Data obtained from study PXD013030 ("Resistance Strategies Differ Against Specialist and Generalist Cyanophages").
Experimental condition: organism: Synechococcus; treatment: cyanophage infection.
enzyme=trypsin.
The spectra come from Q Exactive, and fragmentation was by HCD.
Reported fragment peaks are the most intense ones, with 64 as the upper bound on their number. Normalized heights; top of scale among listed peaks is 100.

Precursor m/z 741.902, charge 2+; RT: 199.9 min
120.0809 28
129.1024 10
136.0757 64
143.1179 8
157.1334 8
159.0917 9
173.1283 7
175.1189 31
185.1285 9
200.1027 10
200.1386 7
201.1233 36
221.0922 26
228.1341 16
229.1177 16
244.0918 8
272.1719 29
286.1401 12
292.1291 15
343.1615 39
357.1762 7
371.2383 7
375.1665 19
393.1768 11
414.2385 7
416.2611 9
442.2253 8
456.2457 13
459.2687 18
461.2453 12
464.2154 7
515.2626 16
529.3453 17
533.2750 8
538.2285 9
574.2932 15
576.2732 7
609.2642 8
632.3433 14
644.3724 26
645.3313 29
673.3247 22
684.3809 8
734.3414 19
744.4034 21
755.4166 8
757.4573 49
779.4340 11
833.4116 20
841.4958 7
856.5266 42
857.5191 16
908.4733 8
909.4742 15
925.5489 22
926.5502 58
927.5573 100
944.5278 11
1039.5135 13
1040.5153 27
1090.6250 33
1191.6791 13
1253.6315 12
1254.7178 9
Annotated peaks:
ion	m/z
y1 +R	175.12
y3 +LQ	416.26
y4 +I	529.35
y5 +D	644.37
y6 +L	757.46
y7 +V	856.53
y8 +A	927.56
y9 +Y	1090.63
y10 +T	1191.68
b2 +YG	221.09
b3 +A	292.13
b4 +T	393.18
b4-18	375.17
b5-18	538.23
b6-18	609.26
imm(Y)	136.08
Possible identities:
1. YGATYAVLDILQR (prob. 0.99)
Intensity explained: 39%; Bonds covered: 10 of 12; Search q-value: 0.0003